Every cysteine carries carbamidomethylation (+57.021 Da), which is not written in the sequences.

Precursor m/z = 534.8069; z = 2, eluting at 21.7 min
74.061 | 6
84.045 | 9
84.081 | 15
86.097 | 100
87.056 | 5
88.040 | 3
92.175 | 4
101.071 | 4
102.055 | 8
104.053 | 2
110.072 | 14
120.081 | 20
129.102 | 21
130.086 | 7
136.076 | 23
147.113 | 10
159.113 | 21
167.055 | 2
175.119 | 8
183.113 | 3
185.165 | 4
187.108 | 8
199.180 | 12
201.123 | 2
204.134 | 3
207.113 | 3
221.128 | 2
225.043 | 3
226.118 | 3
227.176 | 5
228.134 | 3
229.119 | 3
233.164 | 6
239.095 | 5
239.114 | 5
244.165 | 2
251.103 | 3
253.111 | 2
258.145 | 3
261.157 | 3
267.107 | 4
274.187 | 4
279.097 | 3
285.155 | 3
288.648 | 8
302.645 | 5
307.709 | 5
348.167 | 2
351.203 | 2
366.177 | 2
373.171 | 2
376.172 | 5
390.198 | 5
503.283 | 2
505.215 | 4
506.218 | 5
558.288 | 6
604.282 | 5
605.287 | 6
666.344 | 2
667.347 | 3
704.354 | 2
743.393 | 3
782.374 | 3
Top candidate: LLNGLPAENK (99%)
Mods: none; Formula: C47H81N13O15; Calculated monoisotopic mass: 1067.5975 Da; Error: +1.6 ppm; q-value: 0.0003; Source protein: Aspartate-semialdehyde dehydrogenase (asd, B6EIW4); Residues: 179-188; Observed mass: 1067.599 Da
Fragment annotation: {"y1": 147.113, "y2": 261.157, "y3": 390.198, "y5": 558.288, "b2": 227.176, "y1-H2O": 129.102, "y1-NH3": 130.086, "y3-NH3": 373.171, "a2": 199.180, "internal-LNG": 285.155, "immonium E-H2O": 84.045, "immonium K-NH3": 84.081, "immonium L/I": 86.097, "immonium N": 87.056, "immonium E": 102.055}

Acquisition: The sample material stems from Aliivibrio salmonicida LFI1238. Conditions of this sample: strain: LFI1238; medium: minimal medium with 1% beta-chitin as sole carbon source; time: mid-exponential phase. Protein digestion was performed with trypsin. How were the spectra acquired? On Q Exactive, using HCD.